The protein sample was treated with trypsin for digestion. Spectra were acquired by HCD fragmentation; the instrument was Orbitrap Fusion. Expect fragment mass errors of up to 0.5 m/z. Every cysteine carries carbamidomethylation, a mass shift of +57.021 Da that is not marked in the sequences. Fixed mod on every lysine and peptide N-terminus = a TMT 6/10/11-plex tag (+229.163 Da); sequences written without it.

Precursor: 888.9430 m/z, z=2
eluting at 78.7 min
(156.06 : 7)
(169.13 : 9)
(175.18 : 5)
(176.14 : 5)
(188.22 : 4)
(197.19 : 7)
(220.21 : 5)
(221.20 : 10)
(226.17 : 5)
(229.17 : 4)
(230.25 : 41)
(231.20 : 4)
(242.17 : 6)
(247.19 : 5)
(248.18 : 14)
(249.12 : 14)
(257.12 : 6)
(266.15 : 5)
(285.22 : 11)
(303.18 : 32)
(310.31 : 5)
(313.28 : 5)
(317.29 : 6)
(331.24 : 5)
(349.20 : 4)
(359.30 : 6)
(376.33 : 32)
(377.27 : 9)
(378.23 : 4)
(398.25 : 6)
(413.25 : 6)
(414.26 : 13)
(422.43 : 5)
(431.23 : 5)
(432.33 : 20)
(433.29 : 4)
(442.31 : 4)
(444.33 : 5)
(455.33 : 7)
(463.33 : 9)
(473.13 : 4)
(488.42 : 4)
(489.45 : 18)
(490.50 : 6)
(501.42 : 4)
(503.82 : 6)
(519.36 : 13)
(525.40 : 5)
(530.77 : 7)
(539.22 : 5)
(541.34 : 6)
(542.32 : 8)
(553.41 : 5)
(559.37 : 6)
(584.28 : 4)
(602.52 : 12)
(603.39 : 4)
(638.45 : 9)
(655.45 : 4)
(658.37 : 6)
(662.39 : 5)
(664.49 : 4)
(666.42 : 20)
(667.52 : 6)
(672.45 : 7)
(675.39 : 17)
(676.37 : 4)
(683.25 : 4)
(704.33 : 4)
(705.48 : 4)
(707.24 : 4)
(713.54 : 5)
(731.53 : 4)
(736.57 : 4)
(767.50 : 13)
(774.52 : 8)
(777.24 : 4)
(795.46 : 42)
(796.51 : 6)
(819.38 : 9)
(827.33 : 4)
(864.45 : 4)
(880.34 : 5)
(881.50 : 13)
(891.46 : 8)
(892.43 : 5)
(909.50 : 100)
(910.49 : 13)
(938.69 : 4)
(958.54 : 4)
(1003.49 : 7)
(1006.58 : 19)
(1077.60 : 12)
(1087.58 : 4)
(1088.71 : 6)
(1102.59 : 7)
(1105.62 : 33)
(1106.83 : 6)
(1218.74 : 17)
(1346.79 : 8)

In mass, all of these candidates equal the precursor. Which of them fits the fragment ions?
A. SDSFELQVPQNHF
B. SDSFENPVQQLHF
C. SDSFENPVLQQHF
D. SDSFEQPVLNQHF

(C)
Counting the matched b and y ions gives 6 for A, 10 for B, 14 for C and 9 for D.

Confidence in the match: confident, 99%
Annotation:
303.18: y2
431.23: y3
559.37: y4
672.45: y5
317.29: b1
432.33: b2
519.36: b3
666.42: b4
795.46: b5
909.50: b6
1006.58: b7
1105.62: b8
1218.74: b9
1346.79: b10
285.22: y2-H2O
413.25: y3-H2O
541.34: y4-H2O
542.32: y4-NH3
655.45: y5-NH3
501.42: b3-H2O
891.46: b6-H2O
1087.58: b8-H2O
638.45: a4
767.50: a5
881.50: a6
1077.60: a8
414.26: b2-H2O or y3-NH3
433.29: b2+i
667.52: b4+i
796.51: b5+i
910.49: b6+i